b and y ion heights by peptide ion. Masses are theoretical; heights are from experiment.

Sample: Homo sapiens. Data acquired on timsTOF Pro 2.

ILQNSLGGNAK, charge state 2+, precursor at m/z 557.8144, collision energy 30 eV
1. 227.175  57 = b2
2. 332.193  47 = y3
3. 556.309  6 = b5
4. 646.352  58 = y7
5. 726.414  24 = b7
6. 760.395  49 = y8
7. 783.436  41 = b8
8. 888.453  100 = y9
9. 1001.537  71 = y10

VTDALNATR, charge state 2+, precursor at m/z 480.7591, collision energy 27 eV
1. 316.150  31 = b3
2. 347.204  14 = y3
3. 461.247  72 = y4
4. 574.331  45 = y5
5. 645.368  39 = y6
6. 760.395  100 = y7
7. 861.442  68 = y8

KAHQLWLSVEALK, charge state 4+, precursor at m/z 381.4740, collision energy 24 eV
1. 331.234  45 = y3
2. 382.714  97 = b6^2
3. 460.277  56 = y4
4. 482.772  100 = b8^2
5. 646.377  64 = y6
6. 764.420  66 = b6
7. 877.504  8 = b7
8. 964.536  63 = b8

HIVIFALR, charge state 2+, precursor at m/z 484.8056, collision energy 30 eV
1. 506.309  43 = y4
2. 619.393  56 = y5
3. 681.408  40 = b6
4. 718.461  100 = y6
5. 831.545  41 = y7

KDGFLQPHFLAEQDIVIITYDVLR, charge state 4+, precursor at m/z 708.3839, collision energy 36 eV
1. 345.184  71 = b6^2
2. 660.382  72 = y11^2
3. 665.362  73 = y5
4. 766.409  100 = y6
5. 786.414  66 = b7
6. 788.933  73 = y13^2
7. 870.441  38 = b15^2
8. 879.493  33 = y7
9. 992.578  38 = y8
10. 1071.583  39 = y18^2
11. 1254.663  5 = b11
12. 1319.757  24 = y11
13. 1351.713  41 = y23^2

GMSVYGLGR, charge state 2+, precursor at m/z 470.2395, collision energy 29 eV
1. 276.101  58 = b3
2. 345.224  48 = y3
3. 402.246  41 = y4
4. 565.309  100 = y5
5. 664.378  81 = y6
6. 751.410  52 = y7

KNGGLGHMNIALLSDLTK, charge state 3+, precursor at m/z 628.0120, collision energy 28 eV
1. 455.222  82 = b9^2
2. 470.272  62 = b5
3. 511.764  47 = b10^2
4. 527.294  38 = b6
5. 547.282  82 = b11^2
6. 603.824  100 = b12^2
7. 664.353  51 = b7
8. 676.388  20 = y6
9. 761.396  86 = b15^2
10. 789.472  55 = y7
11. 820.445  24 = y16^2
12. 860.509  15 = y8
13. 868.462  70 = b17^2
14. 877.467  56 = y17^2
15. 973.593  53 = y9
16. 1218.676  50 = y11
17. 1319.725  48 = b13